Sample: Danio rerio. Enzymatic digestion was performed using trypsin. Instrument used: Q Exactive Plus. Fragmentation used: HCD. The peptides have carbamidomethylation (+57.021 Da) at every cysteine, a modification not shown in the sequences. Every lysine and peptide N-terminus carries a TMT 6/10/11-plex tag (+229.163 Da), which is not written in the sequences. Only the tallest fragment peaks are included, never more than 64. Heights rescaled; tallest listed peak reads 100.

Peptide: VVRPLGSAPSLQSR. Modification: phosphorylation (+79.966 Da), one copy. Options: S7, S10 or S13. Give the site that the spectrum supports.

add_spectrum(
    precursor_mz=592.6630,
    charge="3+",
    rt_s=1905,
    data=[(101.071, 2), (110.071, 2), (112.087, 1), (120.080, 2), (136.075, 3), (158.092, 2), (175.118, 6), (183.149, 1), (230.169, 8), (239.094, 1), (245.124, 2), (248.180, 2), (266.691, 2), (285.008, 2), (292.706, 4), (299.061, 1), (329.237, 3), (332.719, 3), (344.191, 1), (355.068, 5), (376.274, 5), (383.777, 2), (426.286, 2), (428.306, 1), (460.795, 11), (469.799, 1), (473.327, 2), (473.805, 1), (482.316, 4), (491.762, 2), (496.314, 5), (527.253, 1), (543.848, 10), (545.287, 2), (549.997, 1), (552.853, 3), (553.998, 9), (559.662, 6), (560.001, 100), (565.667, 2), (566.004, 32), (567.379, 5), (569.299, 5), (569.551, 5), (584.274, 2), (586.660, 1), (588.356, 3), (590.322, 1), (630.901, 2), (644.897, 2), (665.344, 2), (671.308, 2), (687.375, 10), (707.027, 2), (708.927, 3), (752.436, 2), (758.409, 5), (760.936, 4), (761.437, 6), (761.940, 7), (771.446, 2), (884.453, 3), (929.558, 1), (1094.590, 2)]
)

The answer is S7, corresponding to VVRPLGS(+79.97)APSLQSR. Modification at S7 explains y6²⁺ at 344.191, y6 at 687.375 and y7 at 758.409; modification at S10 does not. For y6²⁺ at 344.191, y6 at 687.375 and y7 at 758.409, S7 gives a match and placement on S13 gives none.

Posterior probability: 99%
Ions assigned:
- 101.071: imm. Q
- 112.087: imm. R-NH3
- 158.092: y1-NH3
- 175.118: y1
- 230.169: whole tag
- 245.124: y2-NH3
- 292.706: b3²⁺
- 329.237: b1
- 332.719: b4-NH3²⁺
- 344.191: y6²⁺
- 426.286: b6²⁺
- 428.306: b2
- 460.795: b7-H3PO4²⁺
- 496.314: b8-H3PO4²⁺
- 560.001: precursor-H3PO4³⁺
- 567.379: b3-NH3
- 586.660: precursor-H2O³⁺
- 588.356: b10-H3PO4²⁺
- 590.322: y5
- 644.897: b11-H3PO4²⁺
- 687.375: y6
- 708.927: b12-H3PO4²⁺
- 752.436: b13-H3PO4²⁺
- 758.409: y7
- 884.453: y9-H3PO4
- 1094.590: y11-H3PO4